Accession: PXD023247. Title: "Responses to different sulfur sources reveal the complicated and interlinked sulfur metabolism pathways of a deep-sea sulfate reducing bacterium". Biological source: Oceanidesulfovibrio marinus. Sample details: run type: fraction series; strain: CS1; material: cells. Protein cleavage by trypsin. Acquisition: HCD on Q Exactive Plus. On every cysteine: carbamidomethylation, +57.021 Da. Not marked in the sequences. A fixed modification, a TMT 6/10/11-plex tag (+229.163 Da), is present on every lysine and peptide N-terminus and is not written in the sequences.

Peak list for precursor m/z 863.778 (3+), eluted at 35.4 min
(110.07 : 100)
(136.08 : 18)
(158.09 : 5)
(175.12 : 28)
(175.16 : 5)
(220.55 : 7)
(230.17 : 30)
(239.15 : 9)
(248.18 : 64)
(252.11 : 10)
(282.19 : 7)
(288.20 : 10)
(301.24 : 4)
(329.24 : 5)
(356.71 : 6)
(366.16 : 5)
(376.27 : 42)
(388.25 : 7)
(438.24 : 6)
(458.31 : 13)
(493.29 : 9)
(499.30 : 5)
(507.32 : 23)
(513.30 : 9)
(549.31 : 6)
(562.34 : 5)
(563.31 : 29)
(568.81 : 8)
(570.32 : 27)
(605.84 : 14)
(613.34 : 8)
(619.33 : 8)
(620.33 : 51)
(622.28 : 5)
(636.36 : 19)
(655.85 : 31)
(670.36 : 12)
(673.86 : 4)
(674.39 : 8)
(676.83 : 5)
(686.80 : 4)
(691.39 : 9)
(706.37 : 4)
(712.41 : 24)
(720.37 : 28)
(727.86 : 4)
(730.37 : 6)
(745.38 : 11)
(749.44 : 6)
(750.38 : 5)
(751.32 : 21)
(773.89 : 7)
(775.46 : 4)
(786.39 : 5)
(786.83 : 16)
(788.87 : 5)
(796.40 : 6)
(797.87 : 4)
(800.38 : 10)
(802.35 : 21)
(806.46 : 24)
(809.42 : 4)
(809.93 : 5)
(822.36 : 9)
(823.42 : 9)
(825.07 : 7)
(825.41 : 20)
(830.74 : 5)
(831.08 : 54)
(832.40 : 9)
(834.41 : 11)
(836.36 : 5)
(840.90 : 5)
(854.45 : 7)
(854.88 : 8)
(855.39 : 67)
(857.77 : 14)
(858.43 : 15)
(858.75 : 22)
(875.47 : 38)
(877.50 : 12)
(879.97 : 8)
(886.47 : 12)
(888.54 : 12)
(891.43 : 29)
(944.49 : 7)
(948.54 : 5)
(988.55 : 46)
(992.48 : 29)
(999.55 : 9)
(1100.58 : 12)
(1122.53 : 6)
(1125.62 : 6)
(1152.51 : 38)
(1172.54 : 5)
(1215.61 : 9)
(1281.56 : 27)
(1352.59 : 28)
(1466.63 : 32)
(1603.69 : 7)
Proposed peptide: VLEEGEIHTHDGVIPMEEVAR, 99%
Modified residues: only the fixed ones; Chemical formula: C109[13C]4H182N29[15N]O37S; Monoisotopic mass: 2588.3107 Da; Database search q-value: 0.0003; Protein's organism: Oceanidesulfovibrio marinus; Precursor neutral mass: 2588.312 Da
Explained peaks: immonium H (110.07); y1-NH3 (158.09); y1 (175.12); intact tag (230.17); a1 (301.24); b1 (329.24); b8++ (568.81); b9++ (619.33); y12++ (676.83); b11++ (745.38); b12++ (773.89); b13++ (823.42); precursor-H2O+++ (857.77); b14++ (879.97); b6 (886.47); y8 (944.49); b7 (999.55); y10 (1100.58); y20-NH3++ (1122.53); y11 (1215.61)